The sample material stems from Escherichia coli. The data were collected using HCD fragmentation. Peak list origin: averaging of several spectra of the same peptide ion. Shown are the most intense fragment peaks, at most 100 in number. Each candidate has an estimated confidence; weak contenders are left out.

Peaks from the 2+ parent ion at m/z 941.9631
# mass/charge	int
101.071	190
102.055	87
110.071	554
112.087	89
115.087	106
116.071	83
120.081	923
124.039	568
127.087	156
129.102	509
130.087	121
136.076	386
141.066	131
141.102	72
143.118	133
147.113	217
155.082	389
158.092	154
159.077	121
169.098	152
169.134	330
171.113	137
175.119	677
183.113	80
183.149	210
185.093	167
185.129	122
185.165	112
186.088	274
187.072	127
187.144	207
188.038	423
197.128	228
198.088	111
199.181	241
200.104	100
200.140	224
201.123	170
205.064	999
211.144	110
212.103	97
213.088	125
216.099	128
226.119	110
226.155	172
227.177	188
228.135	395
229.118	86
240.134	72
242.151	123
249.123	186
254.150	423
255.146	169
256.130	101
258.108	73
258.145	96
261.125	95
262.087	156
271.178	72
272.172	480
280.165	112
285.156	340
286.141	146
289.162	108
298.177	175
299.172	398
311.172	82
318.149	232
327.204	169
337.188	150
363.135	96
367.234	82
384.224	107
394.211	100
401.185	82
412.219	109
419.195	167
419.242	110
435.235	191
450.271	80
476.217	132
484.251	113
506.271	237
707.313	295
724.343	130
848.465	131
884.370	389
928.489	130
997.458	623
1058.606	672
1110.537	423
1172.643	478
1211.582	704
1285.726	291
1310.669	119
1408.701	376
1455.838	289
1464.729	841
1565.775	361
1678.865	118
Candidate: GM[Oxidation]LTGPVTILC[Carbamidomethyl]W[Dioxidation]SFPR (99%)
Share of listed intensity explained: 37%; Protein match: 5-methyltetrahydropteroyltriglutamate--homocysteine methyltransferase (metE, P25665); Residues: 550-565; Species: Escherichia coli; Residues the ladder does not order: G1-M2
Fragment annotation:
175.119 y1 +R
272.172 y2 +P
419.242 y3 +F
506.271 y4 +S
724.343 y5 +W[Dioxidation]
884.370 y6 +C[Carbamidomethyl]
997.458 y7 +L
1110.537 y8 +I
1211.582 y9 +T
1310.669 y10 +V
1565.775 y13 +TGP
1678.865 y14 +L
205.064 b2 +GM[Oxidation]
318.149 b3 +L
419.195 b4 +T
476.217 b5 +G
158.092 y1-NH3
255.146 y2-NH3
707.313 y5-NH3
141.066 b2-CH4SO
254.150 b3-CH4SO
401.185 b4-H2O
412.219 b5-CH4SO
256.130 TGP internal
280.165 PVT-H2O internal
298.177 PVT internal
112.087 Imm-R-NH3
120.081 Imm-F